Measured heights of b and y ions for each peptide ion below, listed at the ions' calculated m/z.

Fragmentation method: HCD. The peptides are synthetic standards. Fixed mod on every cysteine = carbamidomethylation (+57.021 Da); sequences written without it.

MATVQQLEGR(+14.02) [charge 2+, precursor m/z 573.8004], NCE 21
203.085=29 (b2)
246.156=19 (y2)
304.133=22 (b3)
372.704=21 (y6^2+)
375.199=30 (y3)
403.201=19 (b4)
472.762=61 (y8^2+)
488.283=25 (y4)
508.280=10 (y9^2+)
616.341=43 (y5)
744.400=100 (y6)
772.402=7 (b7)
843.468=31 (y7)
944.516=38 (y8)

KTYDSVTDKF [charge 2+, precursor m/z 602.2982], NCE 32
166.086=33 (y1)
230.150=28 (b2)
294.181=83 (y2)
393.213=17 (b3)
409.208=33 (y3)
508.240=50 (b4)
510.256=61 (y4)
519.759=6 (b9^2+)
538.251=11 (y9^2+)
595.272=22 (b5)
609.324=11 (y5)
694.341=50 (b6)
696.356=44 (y6)
795.388=33 (b7)
811.383=33 (y7)
910.415=100 (b8)
974.447=72 (y8)
1038.510=11 (b9)
1075.494=67 (y9)

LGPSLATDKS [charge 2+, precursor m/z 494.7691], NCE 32
106.050=4 (y1)
171.113=13 (b2)
234.145=12 (y2)
268.166=2 (b3)
349.172=8 (y3)
355.198=6 (b4)
409.716=100 (y8^2+)
438.227=11 (y9^2+)
450.219=19 (y4)
468.282=2 (b5)
521.257=39 (y5)
634.341=29 (y6)
721.373=46 (y7)
755.393=1 (b8)
818.425=27 (y8)
875.447=60 (y9)

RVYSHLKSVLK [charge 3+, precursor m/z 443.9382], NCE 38
147.113=60 (y1)
256.177=8 (b2)
260.197=23 (y2)
322.169=57 (b5^2+)
359.265=3 (y3)
378.711=10 (b6^2+)
419.240=19 (b3)
442.759=23 (b7^2+)
446.297=20 (y4)
456.287=3 (y8^2+)
486.275=48 (b8^2+)
506.272=82 (b4)
535.809=10 (b9^2+)
574.392=14 (y5)
643.331=100 (b5)
687.476=6 (y6)
756.415=57 (b6)
884.510=7 (b7)

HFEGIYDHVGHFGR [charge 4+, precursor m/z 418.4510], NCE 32
175.119=10 (y1)
190.108=1 (y3^2+)
232.140=20 (y2)
258.638=7 (y4^2+)
270.477=11 (y7^3+)
285.135=49 (b2)
287.148=7 (y5^2+)
308.819=4 (y8^3+)
336.682=8 (y6^2+)
363.174=6 (y9^3+)
379.209=35 (y3)
405.212=40 (y7^2+)
414.177=8 (b3)
462.725=20 (y8^2+)
471.199=44 (b4)
500.220=7 (b8^2+)
516.268=10 (y4)
544.257=20 (y9^2+)
573.289=100 (y5)
578.265=2 (b10^2+)
584.283=22 (b5)
629.310=7 (y11^2+)
672.358=46 (y6)
693.831=1 (y12^2+)
809.417=8 (y7)
862.373=9 (b7)
924.443=4 (y8)
1087.507=2 (y9)

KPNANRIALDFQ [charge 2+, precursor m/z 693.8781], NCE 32
147.076=20 (y1)
226.155=14 (b2)
294.145=8 (y2)
433.254=14 (b8^2+)
489.796=15 (b9^2+)
547.309=100 (b10^2+)
581.304=5 (y10^2+)
620.844=39 (b11^2+)
629.831=11 (y11^2+)
865.500=6 (b8)
976.521=6 (y8)
1047.558=8 (y9)
1093.611=23 (b10)
1161.601=21 (y10)
1240.680=5 (b11)
1258.654=54 (y11)

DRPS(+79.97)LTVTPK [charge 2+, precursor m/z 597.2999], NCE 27
147.113=22 (y1)
244.166=100 (y2)
272.135=14 (b2)
345.213=25 (y3)
475.721=5 (b8^2+)
539.786=24 (y9^2+)
658.413=7 (y6)
922.465=8 (y8)
950.434=9 (b8)

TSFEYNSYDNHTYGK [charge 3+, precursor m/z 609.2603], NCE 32
147.113=44 (y1)
189.087=100 (b2)
204.134=80 (y2)
336.155=10 (b3)
367.198=72 (y3)
465.198=16 (b4)
468.245=61 (y4)
499.222=21 (y8^2+)
542.738=69 (y9^2+)
599.760=51 (y10^2+)
605.304=30 (y5)
681.291=80 (y11^2+)
719.347=33 (y6)
745.813=48 (y12^2+)
819.347=28 (y13^2+)
834.374=64 (y7)
997.437=61 (y8)
1084.469=98 (y9)
1198.512=66 (y10)
1361.576=33 (y11)

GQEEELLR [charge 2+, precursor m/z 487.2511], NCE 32
175.119=27 (y1)
186.087=50 (b2)
288.203=27 (y2)
315.130=6 (b3)
401.287=28 (y3)
530.330=38 (y4)
659.372=50 (y5)
788.415=100 (y6)

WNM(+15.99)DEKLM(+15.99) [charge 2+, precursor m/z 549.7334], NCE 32
166.053=100 (y1)
279.137=25 (y2)
301.130=12 (b2)
399.672=7 (y6^2+)
407.232=30 (y3)
456.694=6 (y7^2+)
536.275=28 (y4)
651.302=39 (y5)
798.337=37 (y6)
912.380=33 (y7)